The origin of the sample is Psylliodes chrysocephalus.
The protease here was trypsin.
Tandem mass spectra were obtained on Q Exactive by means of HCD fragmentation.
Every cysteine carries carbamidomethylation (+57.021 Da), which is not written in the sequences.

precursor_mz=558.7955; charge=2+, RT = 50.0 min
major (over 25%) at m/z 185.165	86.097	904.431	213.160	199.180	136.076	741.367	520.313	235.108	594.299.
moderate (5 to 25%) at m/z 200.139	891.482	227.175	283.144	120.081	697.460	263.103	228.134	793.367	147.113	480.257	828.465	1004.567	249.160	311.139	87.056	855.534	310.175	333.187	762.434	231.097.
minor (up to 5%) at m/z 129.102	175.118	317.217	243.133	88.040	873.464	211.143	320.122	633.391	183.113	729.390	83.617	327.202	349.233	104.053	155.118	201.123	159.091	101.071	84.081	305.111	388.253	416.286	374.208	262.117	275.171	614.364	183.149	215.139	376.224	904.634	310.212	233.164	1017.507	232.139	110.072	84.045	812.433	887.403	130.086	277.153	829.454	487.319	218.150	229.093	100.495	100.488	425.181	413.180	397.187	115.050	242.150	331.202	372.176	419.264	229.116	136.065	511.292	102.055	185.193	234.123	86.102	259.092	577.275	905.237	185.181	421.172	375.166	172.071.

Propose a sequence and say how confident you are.
VIYFNFTGR
Conf.: confident, 99%
Close rivals: none

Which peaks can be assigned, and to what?
- 175.118: y1
- 232.139: y2
- 333.187: y3
- 480.257: y4
- 594.299: y5
- 741.367: y6
- 904.431: y7
- 1017.507: y8
- 213.160: b2
- 376.224: b3
- 577.275: y5-NH3
- 887.403: y7-NH3
- 185.165: a2
- 234.123: int FN-CO
- 249.160: int IY-CO
- 262.117: int FN
- 277.153: int IY
- 283.144: int YF-CO
- 311.139: int YF
- 425.181: int YFN
- 86.097: L/I immonium
- 87.056: N immonium
- 120.081: F immonium
- 136.076: Y immonium

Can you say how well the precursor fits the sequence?
Expected m/z 558.7955; deviation +0.1 ppm.

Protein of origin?
glutathione transferase (PSYICH_LOCUS2702, A0A9P0CK29), residues 7 to 15.

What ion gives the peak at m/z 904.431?
m/z 904.431 is identified as y7, representing the last 7 residues (YFNFTGR), charge 1+.

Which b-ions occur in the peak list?
b2 and b3.